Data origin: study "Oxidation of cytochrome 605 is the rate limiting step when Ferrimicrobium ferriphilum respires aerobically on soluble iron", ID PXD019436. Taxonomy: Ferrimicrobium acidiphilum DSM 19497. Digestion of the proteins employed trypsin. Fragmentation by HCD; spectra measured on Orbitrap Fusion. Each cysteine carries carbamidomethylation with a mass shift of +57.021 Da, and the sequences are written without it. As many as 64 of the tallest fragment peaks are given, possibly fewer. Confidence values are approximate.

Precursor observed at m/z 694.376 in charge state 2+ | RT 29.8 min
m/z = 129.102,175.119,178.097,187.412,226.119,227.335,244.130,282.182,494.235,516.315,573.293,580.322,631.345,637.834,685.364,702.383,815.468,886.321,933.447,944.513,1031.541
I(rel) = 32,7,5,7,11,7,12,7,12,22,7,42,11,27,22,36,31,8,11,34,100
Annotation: y1 +R at 175.119, y4 +VIQ[Deamidated] at 516.315, y5 +D at 631.345, y6 +A at 702.383, y7 +I at 815.468, y8 +E at 944.513, y9 +S at 1031.541, y10^2 +K at 580.322, y11^2 +D at 637.834, b5 at 573.293, prec-H2O^2 at 685.364, int DK at 244.130
Peptide call: IDKSEIADVIQ[Deamidated]R 95%
Mods: deamidation on Q11
Calculated mass: 1386.7355 Da
Matched intensity: 78%
Bond coverage: 9 of 11
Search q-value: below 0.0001
Protein: ATP synthase subunit alpha (atpA, A0A0D8FX63)
Organism: Ferrimicrobium acidiphilum
Neutral mass: 1386.737 Da